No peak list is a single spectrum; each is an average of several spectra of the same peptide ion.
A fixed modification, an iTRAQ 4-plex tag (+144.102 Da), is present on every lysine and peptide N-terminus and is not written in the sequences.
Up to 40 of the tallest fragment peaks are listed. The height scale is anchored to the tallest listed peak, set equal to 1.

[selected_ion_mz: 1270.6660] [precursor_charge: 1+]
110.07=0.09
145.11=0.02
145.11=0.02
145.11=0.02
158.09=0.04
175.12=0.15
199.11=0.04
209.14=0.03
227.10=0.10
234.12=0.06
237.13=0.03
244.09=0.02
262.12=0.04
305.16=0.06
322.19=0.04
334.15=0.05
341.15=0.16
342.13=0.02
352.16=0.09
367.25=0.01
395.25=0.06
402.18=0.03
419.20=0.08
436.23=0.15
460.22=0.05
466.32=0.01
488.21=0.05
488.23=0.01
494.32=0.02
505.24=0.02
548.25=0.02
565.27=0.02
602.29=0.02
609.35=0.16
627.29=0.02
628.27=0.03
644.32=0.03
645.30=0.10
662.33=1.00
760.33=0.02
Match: LHVDPENFR, 99%
Matched intensity: 85% | Bond coverage: 7 of 8 | Residues whose order the peaks leave open: L1-H2
Peak identities:
mz,ion
110.07,imm. H
145.11,tag ion
175.12,y1
199.11,PE-CO internal
209.14,HV-CO internal
227.10,PE internal
234.12,NF-CO internal
237.13,HV internal
244.09,EN internal
262.12,NF internal
322.19,y2
341.15,PEN internal
342.13,DPE internal
352.16,HVD internal
367.25,a2
395.25,b2
436.23,y3
466.32,a3
488.21,PENF internal
494.32,b3
548.25,y4-NH3
565.27,y4
609.35,b4
644.32,y5-H2O
645.30,y5-NH3
662.33,y5
760.33,y6-NH3

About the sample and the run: Organism of origin: Plasmodium falciparum. Precursor fragmentation: HCD.